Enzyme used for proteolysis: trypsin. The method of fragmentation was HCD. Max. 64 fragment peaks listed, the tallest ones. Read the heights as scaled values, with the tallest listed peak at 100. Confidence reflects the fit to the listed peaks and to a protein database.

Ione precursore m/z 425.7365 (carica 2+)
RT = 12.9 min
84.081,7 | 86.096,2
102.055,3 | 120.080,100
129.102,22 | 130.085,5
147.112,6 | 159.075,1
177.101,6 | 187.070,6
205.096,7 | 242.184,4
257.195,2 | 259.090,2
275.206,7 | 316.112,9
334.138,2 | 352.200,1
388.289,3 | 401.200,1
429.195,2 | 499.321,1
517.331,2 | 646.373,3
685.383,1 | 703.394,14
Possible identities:
1. FGEELKK [99%]
Precursor mass error: -1.4 ppm
Explained intensity: 100%
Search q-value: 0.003
Precursor neutral mass: 849.458 Da
Stretches of unproven order: none
Assigned peaks: 84.08 K-17 immonium, 86.10 L/I immonium, 102.06 E immonium, 120.08 F immonium, 129.10 y1-18, 130.09 y1-17, 147.11 y1, 159.08 internal GE-28, 177.10 a2, 187.07 internal GE, 205.10 b2, 242.18 internal LK, 257.20 y2-18, 259.09 internal EE, 275.21 y2, 316.11 internal GEE, 334.14 b3, 352.20 y6^2+, 388.29 y3, 429.20 internal GEEL, 499.32 y4-18, 517.33 y4, 646.37 y5, 685.38 y6-18, 703.39 y6